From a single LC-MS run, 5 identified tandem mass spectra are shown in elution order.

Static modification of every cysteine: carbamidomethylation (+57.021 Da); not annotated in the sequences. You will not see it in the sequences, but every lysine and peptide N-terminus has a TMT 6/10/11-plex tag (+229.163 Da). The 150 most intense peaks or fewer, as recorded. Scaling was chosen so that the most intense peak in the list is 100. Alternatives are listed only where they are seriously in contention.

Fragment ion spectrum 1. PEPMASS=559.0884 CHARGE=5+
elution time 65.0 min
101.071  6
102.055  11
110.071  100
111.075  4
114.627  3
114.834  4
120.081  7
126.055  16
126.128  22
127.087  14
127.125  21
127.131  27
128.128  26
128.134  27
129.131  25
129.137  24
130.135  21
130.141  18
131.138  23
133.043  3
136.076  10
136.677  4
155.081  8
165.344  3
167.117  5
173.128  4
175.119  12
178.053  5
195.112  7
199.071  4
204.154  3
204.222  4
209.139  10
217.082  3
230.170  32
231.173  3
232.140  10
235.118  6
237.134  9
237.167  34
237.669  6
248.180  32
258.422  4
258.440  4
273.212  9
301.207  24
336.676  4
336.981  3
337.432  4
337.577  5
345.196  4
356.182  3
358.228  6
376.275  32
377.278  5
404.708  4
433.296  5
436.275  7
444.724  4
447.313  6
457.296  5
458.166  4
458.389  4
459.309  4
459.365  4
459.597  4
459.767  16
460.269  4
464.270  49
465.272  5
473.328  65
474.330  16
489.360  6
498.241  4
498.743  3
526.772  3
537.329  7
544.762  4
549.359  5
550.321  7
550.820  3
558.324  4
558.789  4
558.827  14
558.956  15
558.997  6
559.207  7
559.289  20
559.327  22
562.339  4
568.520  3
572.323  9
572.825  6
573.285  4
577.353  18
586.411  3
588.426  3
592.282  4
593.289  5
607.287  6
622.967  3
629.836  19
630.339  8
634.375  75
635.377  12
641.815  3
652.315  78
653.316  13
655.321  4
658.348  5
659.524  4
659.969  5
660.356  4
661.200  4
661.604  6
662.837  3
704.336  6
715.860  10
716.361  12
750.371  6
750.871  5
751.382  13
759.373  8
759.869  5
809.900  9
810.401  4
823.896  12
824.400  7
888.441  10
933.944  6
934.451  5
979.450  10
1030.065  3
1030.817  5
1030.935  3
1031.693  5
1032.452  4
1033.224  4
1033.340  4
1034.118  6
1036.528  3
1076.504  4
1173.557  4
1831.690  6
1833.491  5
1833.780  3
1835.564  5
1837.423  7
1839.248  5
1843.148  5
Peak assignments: 175.119 y1, 232.140 y2, 498.241 y4, 652.315 y6, 751.382 y7, 888.441 y8, 444.724 y8^2, 704.336 y13^2, 933.944 y17^2, 622.967 y17^3, 655.321 y18^3, 301.207 b1, 464.270 b2, 577.353 b3, 634.375 b4, 273.212 a1, 436.275 a2, 549.359 a3, 127.087 int(GP-28), 155.081 int(GP), 167.117 int(PP-28), 195.112 int(PP), 209.139 int(HV-28), 235.118 int(PH), 237.134 int(HV), 101.071 imm(Q), 102.055 imm(E), 110.071 imm(H), 136.076 imm(Y), 230.170 cleaved tag, 126.128 reporter ion, 127.125 reporter ion, 127.131 reporter ion, 128.128 reporter ion, 128.134 reporter ion, 129.131 reporter ion, 129.137 reporter ion, 130.135 reporter ion, 130.141 reporter ion, 131.138 reporter ion, 111.075 imm(H)+i, 231.173 cleaved tag+i, 465.272 b2+i, 635.377 b4+i, 653.316 y6+i, 934.451 y17^2+i
Candidates:
1. AYLGPPPPPHQGPPMHHVPGHEGR [firm]
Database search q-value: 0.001

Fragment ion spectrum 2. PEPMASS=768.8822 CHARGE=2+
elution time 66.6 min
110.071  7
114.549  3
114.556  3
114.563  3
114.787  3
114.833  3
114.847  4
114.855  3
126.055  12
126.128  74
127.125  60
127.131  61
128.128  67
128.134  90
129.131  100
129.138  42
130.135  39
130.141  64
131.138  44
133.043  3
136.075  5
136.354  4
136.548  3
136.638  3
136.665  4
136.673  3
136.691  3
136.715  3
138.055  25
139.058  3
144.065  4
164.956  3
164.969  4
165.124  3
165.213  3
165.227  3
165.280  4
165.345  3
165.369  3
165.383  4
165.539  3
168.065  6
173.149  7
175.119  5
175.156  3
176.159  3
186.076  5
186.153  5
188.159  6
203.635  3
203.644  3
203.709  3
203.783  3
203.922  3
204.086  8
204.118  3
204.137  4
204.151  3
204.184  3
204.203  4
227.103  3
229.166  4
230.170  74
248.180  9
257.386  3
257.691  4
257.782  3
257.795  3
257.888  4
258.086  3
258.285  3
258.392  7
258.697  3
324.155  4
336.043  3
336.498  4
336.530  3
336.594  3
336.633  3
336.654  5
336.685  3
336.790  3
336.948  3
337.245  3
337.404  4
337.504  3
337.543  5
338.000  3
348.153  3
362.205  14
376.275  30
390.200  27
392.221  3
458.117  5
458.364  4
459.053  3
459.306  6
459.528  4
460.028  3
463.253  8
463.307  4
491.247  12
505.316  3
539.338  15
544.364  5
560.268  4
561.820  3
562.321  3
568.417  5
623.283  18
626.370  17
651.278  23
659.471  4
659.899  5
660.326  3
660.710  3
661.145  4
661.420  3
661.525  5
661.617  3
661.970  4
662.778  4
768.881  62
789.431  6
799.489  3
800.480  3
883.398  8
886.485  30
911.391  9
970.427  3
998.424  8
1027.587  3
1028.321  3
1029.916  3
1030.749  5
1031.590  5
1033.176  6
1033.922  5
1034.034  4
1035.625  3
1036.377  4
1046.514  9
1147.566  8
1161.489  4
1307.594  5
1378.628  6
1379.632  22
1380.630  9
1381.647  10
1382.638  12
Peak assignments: 376.275 y1, 539.338 y2, 626.370 y3, 789.431 y4, 886.485 y5, 1046.514 y6, 1147.566 y7, 390.200 b1, 491.247 b2, 651.278 b3, 911.391 b5, 998.424 b6, 1161.489 b7, 362.205 a1, 463.253 a2, 623.283 a3, 883.398 a5, 970.427 a6, 768.881 precursor^2, 348.153 int(PYS), 133.043 imm(C(cam)), 136.075 imm(Y), 230.170 cleaved tag, 126.128 reporter ion, 127.125 reporter ion, 127.131 reporter ion, 128.128 reporter ion, 128.134 reporter ion, 129.131 reporter ion, 129.138 reporter ion, 130.135 reporter ion, 130.141 reporter ion, 131.138 reporter ion
Candidates:
1. CTCPYSYK [firm]
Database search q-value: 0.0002

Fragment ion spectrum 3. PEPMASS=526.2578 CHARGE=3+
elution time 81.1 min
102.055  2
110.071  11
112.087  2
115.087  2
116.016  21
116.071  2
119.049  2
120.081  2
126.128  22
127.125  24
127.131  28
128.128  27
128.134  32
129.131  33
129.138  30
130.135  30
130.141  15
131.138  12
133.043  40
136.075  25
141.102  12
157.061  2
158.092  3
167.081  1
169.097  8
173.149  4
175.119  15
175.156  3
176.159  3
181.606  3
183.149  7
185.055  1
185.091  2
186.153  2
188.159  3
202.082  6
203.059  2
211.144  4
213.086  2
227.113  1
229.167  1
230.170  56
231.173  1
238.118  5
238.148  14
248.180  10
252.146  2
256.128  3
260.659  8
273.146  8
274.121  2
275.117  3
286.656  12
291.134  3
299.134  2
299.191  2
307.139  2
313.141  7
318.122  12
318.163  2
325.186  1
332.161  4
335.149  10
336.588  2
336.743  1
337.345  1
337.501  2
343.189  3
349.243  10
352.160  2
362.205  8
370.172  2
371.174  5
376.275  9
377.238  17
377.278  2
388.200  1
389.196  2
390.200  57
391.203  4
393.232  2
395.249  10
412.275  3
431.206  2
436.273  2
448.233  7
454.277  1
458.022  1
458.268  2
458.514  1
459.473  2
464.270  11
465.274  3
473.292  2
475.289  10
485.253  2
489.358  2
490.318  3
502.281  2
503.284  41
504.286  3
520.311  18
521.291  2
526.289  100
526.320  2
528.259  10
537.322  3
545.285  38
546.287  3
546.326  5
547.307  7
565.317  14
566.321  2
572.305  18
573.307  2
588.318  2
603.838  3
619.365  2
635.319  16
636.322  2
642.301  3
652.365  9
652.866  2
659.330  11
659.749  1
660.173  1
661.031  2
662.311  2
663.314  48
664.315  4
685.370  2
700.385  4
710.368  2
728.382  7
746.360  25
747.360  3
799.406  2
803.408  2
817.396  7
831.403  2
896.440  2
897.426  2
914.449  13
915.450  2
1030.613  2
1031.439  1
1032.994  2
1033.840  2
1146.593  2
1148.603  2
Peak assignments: 175.119 y1, 335.149 y2, 448.233 y3, 545.285 y4, 273.146 y4^2, 659.330 y5, 746.360 y6, 817.396 y7, 914.449 y8, 390.200 b1, 503.284 b2, 663.314 b3, 831.403 b5, 158.092 y1-17, 318.122 y2-17, 431.206 y3-17, 528.259 y4-17, 642.301 y5-17, 896.440 y8-18, 897.426 y8-17, 362.205 a1, 475.289 a2, 635.319 a3, 803.408 a5, 141.102 int(PA-28), 169.097 int(PA), 183.149 int(PL-28), 202.082 int(SN), 211.144 int(PL), 238.118 int(PAS-18), 256.128 int(PAS), 274.121 int(LC), 299.134 int(SNP), 325.186 int(NPL), 370.172 int(PASN), 371.174 int(LCP), 112.087 imm(R-17), 133.043 imm(C(cam)), 230.170 cleaved tag, 126.128 reporter ion, 127.125 reporter ion, 127.131 reporter ion, 128.128 reporter ion, 128.134 reporter ion, 129.131 reporter ion, 129.138 reporter ion, 130.135 reporter ion, 130.141 reporter ion, 131.138 reporter ion, 231.173 cleaved tag+i, 391.203 b1+i, 504.286 b2+i, 546.287 y4+i, 636.322 a3+i, 664.315 b3+i, 747.360 y6+i, 915.450 y8+i
Candidates:
1. CLCPASNPLCR [firm]
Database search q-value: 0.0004

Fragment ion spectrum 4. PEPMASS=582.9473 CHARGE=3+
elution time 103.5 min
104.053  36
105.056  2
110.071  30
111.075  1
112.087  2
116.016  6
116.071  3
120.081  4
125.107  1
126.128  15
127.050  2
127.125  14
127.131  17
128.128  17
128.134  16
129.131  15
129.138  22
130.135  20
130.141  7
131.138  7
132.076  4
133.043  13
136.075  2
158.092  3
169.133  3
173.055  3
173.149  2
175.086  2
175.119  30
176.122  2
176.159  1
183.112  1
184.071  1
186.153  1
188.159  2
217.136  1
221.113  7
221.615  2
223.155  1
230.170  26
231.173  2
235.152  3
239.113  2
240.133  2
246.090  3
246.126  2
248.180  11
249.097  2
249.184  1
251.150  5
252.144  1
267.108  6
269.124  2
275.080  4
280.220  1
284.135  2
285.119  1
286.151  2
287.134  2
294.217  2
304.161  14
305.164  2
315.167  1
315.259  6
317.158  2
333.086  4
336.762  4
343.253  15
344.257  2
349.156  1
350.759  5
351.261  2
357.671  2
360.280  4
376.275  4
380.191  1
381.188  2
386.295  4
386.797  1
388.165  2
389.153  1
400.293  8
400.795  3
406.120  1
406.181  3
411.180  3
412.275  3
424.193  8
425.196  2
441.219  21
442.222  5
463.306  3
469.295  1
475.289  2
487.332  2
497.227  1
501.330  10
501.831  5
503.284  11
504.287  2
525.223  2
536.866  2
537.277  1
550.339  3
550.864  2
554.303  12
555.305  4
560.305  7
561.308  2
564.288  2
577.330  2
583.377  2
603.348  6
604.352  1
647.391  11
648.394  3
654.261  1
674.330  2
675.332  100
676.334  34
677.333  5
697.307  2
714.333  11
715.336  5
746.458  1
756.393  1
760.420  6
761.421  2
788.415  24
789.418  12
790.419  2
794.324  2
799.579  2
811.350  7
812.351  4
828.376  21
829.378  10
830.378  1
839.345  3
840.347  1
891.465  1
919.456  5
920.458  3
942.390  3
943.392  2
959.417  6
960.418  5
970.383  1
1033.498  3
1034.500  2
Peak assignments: 175.119 y1, 304.161 y2, 441.219 y3, 221.113 y3^2, 554.303 y4, 714.333 y5, 357.671 y5^2, 828.376 y6, 959.417 y7, 343.253 b1, 503.284 b2, 560.305 b3, 675.332 b4, 788.415 b5, 919.456 b6, 1033.498 b7, 158.092 y1-17, 286.151 y2-18, 287.134 y2-17, 424.193 y3-17, 537.277 y4-17, 697.307 y5-17, 349.156 y5-17^2, 811.350 y6-17, 406.181 y6-17^2, 942.390 y7-17, 315.259 a1, 475.289 a2, 760.420 a5, 891.465 a6, 173.055 int(GD), 223.155 int(LH-28), 239.113 int(HE-28), 246.090 int(MN), 249.097 int(HE-18), 251.150 int(LH), 267.108 int(HE), 275.080 int(NC), 333.086 int(CGD), 380.191 int(LHE), 388.165 int(NCL), 406.120 int(MNC), 411.180 int(CLH), 525.223 int(NCLH), 104.053 imm(M), 110.071 imm(H), 112.087 imm(R-17), 133.043 imm(C(cam)), 230.170 cleaved tag, 126.128 reporter ion, 127.125 reporter ion, 127.131 reporter ion, 128.128 reporter ion, 128.134 reporter ion, 129.131 reporter ion, 129.138 reporter ion, 130.135 reporter ion, 130.141 reporter ion, 131.138 reporter ion, 105.056 imm(M)+i, 111.075 imm(H)+i, 176.122 y1+i, 221.615 y3^2+i, 231.173 cleaved tag+i, 305.164 y2+i, 344.257 b1+i, 425.196 y3-17+i, 442.222 y3+i, 504.287 b2+i, 555.305 y4+i, 561.308 b3+i, 676.334 b4+i, 677.333 b4+2i, 715.336 y5+i, 761.421 a5+i, 789.418 b5+i, 790.419 b5+2i, 812.351 y6-17+i, 829.378 y6+i, 830.378 y6+2i, 920.458 b6+i, 943.392 y7-17+i, 960.418 y7+i, 1034.500 b7+i
Candidates:
1. LCGDLMNCLHER [firm]
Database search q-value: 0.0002

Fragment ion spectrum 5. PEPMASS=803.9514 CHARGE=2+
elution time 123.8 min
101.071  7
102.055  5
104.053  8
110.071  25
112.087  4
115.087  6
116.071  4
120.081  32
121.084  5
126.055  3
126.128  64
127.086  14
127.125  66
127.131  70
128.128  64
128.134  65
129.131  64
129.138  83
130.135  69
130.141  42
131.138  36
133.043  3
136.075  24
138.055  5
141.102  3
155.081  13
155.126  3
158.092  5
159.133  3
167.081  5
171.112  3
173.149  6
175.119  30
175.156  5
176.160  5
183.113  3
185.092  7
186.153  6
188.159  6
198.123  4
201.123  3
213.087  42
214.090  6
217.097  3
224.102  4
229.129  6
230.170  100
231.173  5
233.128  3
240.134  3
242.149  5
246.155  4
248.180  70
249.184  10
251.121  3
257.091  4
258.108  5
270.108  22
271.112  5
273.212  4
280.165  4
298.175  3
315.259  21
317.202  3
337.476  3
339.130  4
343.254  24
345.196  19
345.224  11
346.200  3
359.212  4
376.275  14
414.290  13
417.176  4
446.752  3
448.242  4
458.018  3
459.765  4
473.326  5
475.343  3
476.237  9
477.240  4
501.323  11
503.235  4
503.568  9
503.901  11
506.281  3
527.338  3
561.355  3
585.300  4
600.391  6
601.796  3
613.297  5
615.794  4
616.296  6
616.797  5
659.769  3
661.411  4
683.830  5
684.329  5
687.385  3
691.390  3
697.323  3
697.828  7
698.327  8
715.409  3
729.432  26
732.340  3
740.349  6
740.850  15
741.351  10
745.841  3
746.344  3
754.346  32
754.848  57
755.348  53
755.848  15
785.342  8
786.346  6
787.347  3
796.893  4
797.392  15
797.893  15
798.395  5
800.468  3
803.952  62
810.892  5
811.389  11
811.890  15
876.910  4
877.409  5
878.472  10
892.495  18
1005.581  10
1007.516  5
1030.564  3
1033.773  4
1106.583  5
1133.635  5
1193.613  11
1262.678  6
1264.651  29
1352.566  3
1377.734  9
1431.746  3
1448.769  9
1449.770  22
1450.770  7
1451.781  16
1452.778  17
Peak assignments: 175.119 y1, 246.155 y2, 345.224 y3, 715.409 y6, 878.472 y7, 1007.516 y8, 1106.583 y9, 1193.613 y10, 1264.651 y11, 343.254 b1, 414.290 b2, 501.323 b3, 600.391 b4, 729.432 b5, 892.495 b6, 1005.581 b7, 1133.635 b8, 1262.678 b9, 158.092 y1-17, 229.129 y2-17, 585.300 y5-17, 315.259 a1, 473.326 a3, 803.952 precursor^2, 101.071 imm(Q), 102.055 imm(E), 112.087 imm(R-17), 136.075 imm(Y), 230.170 cleaved tag, 126.128 reporter ion, 127.125 reporter ion, 127.131 reporter ion, 128.128 reporter ion, 128.134 reporter ion, 129.131 reporter ion, 129.138 reporter ion, 130.135 reporter ion, 130.141 reporter ion, 131.138 reporter ion, 231.173 cleaved tag+i
Candidates:
1. IASVEYLQEVAR [firm]
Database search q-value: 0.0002

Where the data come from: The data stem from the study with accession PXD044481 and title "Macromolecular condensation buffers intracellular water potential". Species: Mus musculus. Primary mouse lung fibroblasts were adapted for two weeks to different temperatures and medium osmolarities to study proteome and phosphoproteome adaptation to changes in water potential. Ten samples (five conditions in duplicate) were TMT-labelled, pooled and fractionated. Cleavage enzyme: trypsin. Spectra were acquired by HCD fragmentation; the instrument was Q Exactive.